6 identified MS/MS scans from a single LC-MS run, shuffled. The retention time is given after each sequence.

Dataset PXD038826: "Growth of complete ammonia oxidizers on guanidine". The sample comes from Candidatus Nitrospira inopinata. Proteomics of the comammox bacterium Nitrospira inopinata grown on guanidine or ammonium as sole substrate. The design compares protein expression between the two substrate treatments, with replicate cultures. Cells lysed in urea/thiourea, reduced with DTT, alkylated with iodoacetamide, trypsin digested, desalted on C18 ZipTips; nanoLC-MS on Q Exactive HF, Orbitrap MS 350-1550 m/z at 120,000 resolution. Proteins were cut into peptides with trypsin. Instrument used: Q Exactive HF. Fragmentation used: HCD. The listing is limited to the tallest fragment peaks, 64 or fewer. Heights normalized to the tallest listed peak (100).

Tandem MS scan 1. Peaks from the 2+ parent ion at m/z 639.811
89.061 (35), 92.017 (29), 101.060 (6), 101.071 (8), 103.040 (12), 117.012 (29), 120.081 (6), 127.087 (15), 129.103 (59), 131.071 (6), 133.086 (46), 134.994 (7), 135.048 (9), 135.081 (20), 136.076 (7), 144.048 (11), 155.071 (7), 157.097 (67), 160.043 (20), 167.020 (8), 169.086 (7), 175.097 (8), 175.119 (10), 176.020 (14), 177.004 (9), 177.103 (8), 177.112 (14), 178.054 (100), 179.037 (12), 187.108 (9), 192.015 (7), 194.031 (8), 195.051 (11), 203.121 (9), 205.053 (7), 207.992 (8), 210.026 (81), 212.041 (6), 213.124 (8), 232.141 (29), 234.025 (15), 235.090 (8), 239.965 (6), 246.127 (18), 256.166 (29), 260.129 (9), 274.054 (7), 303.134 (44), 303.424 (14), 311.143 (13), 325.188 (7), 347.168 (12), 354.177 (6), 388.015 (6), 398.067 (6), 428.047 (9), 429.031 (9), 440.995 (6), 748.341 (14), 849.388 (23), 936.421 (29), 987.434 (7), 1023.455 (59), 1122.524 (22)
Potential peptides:
1. (carb)-IVSSTC(cam)QIDGR (85%)
2. another sequence or form (15%)
Peak annotations: [(175.119, "y1"), (232.141, "y2"), (347.168, "y3"), (748.341, "y6"), (849.388, "y7"), (936.421, "y8"), (1023.455, "y9"), (1122.524, "y10"), (157.097, "b1"), (256.166, "b2"), (325.188, "b3-H2O"), (129.103, "a1"), (101.071, "imm Q")]
RT (min): 47.3

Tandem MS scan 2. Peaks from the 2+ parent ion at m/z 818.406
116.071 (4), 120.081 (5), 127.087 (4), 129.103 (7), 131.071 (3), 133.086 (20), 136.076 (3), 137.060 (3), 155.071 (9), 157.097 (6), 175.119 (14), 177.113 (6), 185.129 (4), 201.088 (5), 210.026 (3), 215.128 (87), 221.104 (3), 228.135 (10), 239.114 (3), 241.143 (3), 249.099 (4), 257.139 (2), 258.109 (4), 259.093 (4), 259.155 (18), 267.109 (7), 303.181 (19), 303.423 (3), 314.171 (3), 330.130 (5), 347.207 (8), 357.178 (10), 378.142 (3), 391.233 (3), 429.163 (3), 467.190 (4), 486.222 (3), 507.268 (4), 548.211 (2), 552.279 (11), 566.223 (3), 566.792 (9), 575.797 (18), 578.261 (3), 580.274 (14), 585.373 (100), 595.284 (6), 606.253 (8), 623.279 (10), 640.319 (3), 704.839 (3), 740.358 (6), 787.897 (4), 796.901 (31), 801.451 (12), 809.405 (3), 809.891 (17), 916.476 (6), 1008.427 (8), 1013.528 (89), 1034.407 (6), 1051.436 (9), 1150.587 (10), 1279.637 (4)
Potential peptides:
1. (carb)-LAEEHPDTDPLTVR (85%)
2. another sequence or form (15%)
Peak annotations: [(175.119, "y1"), (585.373, "y5"), (801.451, "y7"), (916.476, "y8"), (1013.528, "y9"), (507.268, "y9++"), (1150.587, "y10"), (575.797, "y10++"), (1279.637, "y11"), (640.319, "y11++"), (704.839, "y12++"), (740.358, "y13++"), (157.097, "b1"), (228.135, "b2"), (357.178, "b3"), (486.222, "b4"), (623.279, "b5"), (1051.436, "b9"), (566.792, "y10-H2O++"), (129.103, "a1"), (595.284, "a5"), (809.405, "precursor-H2O++"), (809.891, "precursor-NH3++"), (201.088, "int AE"), (239.114, "int EH-CO"), (249.099, "int EH-H2O"), (259.093, "int EE"), (267.109, "int EH"), (330.130, "int AEE"), (429.163, "int PDTD"), (467.190, "int AEEH")]
RT (min): 86.6

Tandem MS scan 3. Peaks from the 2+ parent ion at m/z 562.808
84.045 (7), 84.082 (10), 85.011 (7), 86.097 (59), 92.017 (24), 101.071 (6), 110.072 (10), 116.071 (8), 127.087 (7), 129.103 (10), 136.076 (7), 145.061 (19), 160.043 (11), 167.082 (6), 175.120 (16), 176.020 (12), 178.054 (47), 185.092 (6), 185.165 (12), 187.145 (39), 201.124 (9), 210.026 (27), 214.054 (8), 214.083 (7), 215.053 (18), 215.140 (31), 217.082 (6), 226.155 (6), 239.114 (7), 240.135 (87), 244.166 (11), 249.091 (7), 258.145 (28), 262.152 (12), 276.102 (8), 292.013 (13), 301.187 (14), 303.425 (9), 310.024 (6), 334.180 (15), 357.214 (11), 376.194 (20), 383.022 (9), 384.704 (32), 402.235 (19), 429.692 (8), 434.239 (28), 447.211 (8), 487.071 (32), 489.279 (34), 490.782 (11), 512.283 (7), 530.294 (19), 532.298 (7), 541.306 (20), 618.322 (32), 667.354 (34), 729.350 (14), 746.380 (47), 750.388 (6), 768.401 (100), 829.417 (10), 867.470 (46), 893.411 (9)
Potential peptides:
1. (carb)-TLVTHQTGPK (90%)
Peak annotations: [(244.166, "y2"), (301.187, "y3"), (402.235, "y4"), (530.294, "y5"), (667.354, "y6"), (334.180, "y6++"), (768.401, "y7"), (384.704, "y7++"), (867.470, "y8"), (434.239, "y8++"), (490.782, "y9++"), (145.061, "b1"), (258.145, "b2"), (357.214, "b3"), (129.103, "y1-H2O"), (226.155, "y2-H2O"), (512.283, "y5-H2O"), (750.388, "y7-H2O"), (376.194, "y7-NH3++"), (240.135, "b2-H2O"), (201.124, "int VT"), (239.114, "int TH"), (84.045, "imm Q-NH3"), (84.082, "imm K-NH3"), (86.097, "imm L/I"), (101.071, "imm Q"), (110.072, "imm H")]
RT (min): 15.1

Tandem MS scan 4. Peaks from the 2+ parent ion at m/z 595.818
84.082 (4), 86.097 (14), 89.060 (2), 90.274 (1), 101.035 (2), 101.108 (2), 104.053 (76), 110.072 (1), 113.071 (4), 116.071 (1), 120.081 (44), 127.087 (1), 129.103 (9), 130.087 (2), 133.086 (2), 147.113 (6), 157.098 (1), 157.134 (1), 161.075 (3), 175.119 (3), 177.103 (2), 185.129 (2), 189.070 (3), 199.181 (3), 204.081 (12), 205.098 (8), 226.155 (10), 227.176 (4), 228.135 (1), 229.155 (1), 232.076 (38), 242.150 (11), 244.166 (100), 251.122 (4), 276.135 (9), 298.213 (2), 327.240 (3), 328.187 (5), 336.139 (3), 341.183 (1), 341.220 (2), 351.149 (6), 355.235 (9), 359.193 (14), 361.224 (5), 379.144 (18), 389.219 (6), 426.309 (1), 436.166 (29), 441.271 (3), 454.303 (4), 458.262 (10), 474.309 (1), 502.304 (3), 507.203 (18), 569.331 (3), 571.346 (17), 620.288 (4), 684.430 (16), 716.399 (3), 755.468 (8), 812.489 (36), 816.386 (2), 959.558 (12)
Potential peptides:
1. (carb)-GMFGAIIVDPK (90%)
Peak annotations: [(147.113, "y1"), (244.166, "y2"), (359.193, "y3"), (458.262, "y4"), (571.346, "y5"), (684.430, "y6"), (755.468, "y7"), (812.489, "y8"), (959.558, "y9"), (101.035, "b1"), (232.076, "b2"), (379.144, "b3"), (436.166, "b4"), (507.203, "b5"), (620.288, "b6"), (129.103, "y1-H2O"), (130.087, "y1-NH3"), (226.155, "y2-H2O"), (341.183, "y3-H2O"), (204.081, "a2"), (351.149, "a3"), (157.134, "int AI-CO"), (177.103, "int FG-CO"), (185.129, "int AI"), (199.181, "int II-CO"), (205.098, "int FG"), (227.176, "int II"), (242.150, "int GAI"), (276.135, "int FGA"), (298.213, "int AII"), (328.187, "int IVD"), (336.139, "int MFG"), (355.235, "int GAII"), (389.219, "int FGAI"), (441.271, "int IIVD"), (84.082, "imm K-NH3"), (86.097, "imm L/I"), (101.108, "imm K"), (104.053, "imm M"), (120.081, "imm F")]
RT (min): 88.6

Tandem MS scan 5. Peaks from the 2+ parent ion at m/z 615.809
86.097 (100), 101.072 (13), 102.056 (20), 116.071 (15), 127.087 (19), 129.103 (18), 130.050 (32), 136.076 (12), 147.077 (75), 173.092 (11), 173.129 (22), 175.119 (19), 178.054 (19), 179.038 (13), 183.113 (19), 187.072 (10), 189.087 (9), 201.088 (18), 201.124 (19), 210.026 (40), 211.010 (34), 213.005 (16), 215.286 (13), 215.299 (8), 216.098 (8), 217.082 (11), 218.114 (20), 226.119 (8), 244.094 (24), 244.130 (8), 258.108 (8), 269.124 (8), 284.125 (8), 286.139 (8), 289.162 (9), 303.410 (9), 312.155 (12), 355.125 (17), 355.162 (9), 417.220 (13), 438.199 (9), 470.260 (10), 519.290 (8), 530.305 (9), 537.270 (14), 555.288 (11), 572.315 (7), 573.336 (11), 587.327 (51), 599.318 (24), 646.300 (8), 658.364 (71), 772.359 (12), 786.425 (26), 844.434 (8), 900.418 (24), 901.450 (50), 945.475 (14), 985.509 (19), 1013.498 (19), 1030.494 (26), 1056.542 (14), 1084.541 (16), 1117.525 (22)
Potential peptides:
1. ISEN(deam)QAGLQNR (99%)
Peak annotations: [(175.119, "y1"), (289.162, "y2"), (417.220, "y3"), (530.305, "y4"), (587.327, "y5"), (658.364, "y6"), (786.425, "y7"), (901.450, "y8"), (1030.494, "y9"), (1117.525, "y10"), (201.124, "b2"), (183.113, "b2-H2O"), (312.155, "b3-H2O"), (173.129, "a2"), (86.097, "imm L/I"), (101.072, "imm Q"), (102.056, "imm E")]
RT (min): 14.2

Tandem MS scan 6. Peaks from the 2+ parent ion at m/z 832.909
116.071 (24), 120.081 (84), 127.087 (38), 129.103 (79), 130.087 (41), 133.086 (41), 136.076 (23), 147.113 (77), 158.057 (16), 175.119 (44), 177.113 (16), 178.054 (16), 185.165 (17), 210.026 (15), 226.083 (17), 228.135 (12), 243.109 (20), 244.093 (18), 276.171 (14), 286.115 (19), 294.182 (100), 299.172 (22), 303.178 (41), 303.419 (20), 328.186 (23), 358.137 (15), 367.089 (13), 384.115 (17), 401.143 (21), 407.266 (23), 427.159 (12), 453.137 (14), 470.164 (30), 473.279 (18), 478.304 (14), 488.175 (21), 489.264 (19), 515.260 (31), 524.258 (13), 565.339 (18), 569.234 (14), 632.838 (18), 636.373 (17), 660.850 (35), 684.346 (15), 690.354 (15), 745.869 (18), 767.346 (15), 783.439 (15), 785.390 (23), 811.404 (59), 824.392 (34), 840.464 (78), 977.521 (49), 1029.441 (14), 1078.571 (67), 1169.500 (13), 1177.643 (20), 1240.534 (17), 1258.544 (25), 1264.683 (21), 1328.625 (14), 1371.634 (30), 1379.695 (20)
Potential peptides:
1. (carb)-NQDSVTHGFASALFK (90%)
Peak annotations: [(147.113, "y1"), (294.182, "y2"), (407.266, "y3"), (478.304, "y4"), (565.339, "y5"), (636.373, "y6"), (783.439, "y7"), (840.464, "y8"), (977.521, "y9"), (489.264, "y9++"), (1078.571, "y10"), (1177.643, "y11"), (1264.683, "y12"), (632.838, "y12++"), (1379.695, "y13"), (690.354, "y13++"), (158.057, "b1"), (286.115, "b2"), (401.143, "b3"), (488.175, "b4"), (1029.441, "b9"), (1258.544, "b12"), (1371.634, "b13"), (129.103, "y1-H2O"), (130.087, "y1-NH3"), (276.171, "y2-H2O"), (745.869, "y14-NH3++"), (384.115, "b3-NH3"), (470.164, "b4-H2O"), (569.234, "b5-H2O"), (1169.500, "b11-H2O"), (1240.534, "b12-H2O"), (824.392, "precursor-NH3++"), (244.093, "int QD"), (120.081, "imm F")]
RT (min): 91.1